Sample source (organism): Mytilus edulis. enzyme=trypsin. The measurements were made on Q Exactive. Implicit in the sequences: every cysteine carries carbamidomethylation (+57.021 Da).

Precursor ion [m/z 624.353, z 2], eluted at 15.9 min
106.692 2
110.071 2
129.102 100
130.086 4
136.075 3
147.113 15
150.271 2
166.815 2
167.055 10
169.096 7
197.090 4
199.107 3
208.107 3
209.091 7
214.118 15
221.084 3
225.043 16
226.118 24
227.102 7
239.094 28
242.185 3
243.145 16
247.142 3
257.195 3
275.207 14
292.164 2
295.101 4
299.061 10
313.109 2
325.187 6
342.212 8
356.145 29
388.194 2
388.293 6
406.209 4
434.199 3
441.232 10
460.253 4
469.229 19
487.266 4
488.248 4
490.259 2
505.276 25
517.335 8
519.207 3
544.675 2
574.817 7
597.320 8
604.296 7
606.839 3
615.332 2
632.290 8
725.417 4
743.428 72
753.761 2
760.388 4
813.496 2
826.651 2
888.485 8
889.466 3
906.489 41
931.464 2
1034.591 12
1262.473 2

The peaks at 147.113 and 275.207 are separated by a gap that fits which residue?
A difference of 128.094 is observed; it matches lysine (K), residue mass 128.095.

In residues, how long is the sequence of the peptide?
Number of residues: 10.

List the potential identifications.
VNKYPEEIKK 99%

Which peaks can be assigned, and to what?
147.113 -> y1, 275.207 -> y2, 388.293 -> y3, 517.335 -> y4, 743.428 -> y6, 906.489 -> y7, 1034.591 -> y8, 574.817 -> y9^2+, 214.118 -> b2, 342.212 -> b3, 505.276 -> b4, 129.102 -> y1-H2O, 130.086 -> y1-NH3, 257.195 -> y2-H2O, 725.417 -> y6-H2O, 888.485 -> y7-H2O, 889.466 -> y7-NH3, 197.090 -> b2-NH3, 325.187 -> b3-NH3, 487.266 -> b4-H2O, 488.248 -> b4-NH3, 199.107 -> internal PE-CO, 209.091 -> internal PE-H2O, 227.102 -> internal PE, 242.185 -> internal IK, 243.145 -> internal NK, 292.164 -> internal KY, 356.145 -> internal PEE, 406.209 -> internal NKY, 469.229 -> internal PEEI, 519.207 -> internal YPEE, 597.320 -> internal PEEIK, 136.075 -> immonium Y

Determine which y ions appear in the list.
y1, y2, y3, y4, y6, y7, y8 and y9.

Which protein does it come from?
ATPeF0D (MEDL_6716, A0A8S3Q7P2), residues 42 to 51.

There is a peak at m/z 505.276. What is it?
m/z 505.276, ion b4, the first 4 residues (VNKY), charge 1+.

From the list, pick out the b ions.
b2, b3 and b4.